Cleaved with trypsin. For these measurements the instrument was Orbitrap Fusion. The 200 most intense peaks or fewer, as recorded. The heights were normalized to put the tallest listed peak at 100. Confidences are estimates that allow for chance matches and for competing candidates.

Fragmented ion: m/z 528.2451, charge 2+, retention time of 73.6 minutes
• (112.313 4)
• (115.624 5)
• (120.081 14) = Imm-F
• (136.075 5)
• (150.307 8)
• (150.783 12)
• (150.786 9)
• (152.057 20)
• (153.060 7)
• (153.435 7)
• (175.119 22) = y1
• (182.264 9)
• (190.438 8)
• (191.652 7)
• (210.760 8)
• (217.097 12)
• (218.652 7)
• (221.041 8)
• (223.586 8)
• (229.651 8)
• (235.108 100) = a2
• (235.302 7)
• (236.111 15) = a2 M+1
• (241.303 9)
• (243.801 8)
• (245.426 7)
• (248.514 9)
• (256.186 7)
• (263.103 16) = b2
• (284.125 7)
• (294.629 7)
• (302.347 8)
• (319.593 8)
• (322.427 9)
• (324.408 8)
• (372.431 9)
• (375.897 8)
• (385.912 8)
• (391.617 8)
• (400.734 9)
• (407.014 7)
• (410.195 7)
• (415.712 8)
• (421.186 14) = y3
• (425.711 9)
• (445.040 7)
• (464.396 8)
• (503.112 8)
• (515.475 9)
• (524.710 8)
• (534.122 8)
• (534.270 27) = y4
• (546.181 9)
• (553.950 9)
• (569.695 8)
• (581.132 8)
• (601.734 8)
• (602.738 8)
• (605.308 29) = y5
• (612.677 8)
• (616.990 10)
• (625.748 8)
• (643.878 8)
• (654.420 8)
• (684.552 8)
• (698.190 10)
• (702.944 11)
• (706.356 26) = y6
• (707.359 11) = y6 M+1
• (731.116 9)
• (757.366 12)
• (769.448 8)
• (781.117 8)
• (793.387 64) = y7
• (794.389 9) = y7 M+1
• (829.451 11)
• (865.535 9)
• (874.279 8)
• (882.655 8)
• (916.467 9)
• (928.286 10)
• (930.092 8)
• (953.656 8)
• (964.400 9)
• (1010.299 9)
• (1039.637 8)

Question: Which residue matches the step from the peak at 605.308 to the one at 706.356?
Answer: The interval measures 101.048 and matches threonine (T), residue mass 101.048.

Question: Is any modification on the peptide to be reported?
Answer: No, none.

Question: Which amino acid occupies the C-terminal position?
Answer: Arginine, written R.

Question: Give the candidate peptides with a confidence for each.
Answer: DFSTAIMDR - very strong, 99%

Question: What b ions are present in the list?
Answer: b2.

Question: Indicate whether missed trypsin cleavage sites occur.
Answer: The peptide contains none.

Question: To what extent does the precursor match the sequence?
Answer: m/z (calc) = 528.2449; error = +0.3 ppm.

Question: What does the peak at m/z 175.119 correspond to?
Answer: The peak at m/z 175.119 comes from y1, that is, the last residue (R), charge 1+.